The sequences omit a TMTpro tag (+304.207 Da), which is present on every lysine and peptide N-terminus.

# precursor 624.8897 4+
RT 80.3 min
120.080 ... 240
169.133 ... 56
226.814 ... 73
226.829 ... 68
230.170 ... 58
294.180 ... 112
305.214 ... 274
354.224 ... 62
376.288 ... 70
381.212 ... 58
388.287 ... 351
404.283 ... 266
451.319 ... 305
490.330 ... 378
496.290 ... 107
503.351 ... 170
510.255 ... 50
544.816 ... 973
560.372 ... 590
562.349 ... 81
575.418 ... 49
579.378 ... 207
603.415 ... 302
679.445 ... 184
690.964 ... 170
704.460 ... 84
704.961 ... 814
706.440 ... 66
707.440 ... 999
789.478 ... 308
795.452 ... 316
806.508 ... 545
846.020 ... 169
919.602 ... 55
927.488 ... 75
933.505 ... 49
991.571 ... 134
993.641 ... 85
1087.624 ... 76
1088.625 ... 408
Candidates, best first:
#1 VVGFVLGKPPVSEQK (0.99)
Modified residues: only the fixed ones; Molecular formula: C98[13C]21H197N21[15N]6O29; Intensity explained: 85%; Bonds covered: 11 of 14; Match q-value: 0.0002; Precursor neutral mass: 2495.530 Da
What each peak is:
120.080  F immonium
294.180  int. PPV
305.214  tag ion
376.288  a1
381.212  int. PPVS
404.283  b1
451.319  y1
490.330  int. GK
496.290  y6^2+
503.351  b2
510.255  int. PPVSE
544.816  y7^2+
560.372  b3
562.349  y2-NH3
579.378  y2
603.415  int. LGK
679.445  a4
704.961  b8^2+
707.440  b4
789.478  y9^2+
795.452  y4
806.508  b5
846.020  y10^2+
991.571  y6
1088.625  y7

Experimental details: Digestion protease: trypsin. Measured on Orbitrap Fusion Lumos.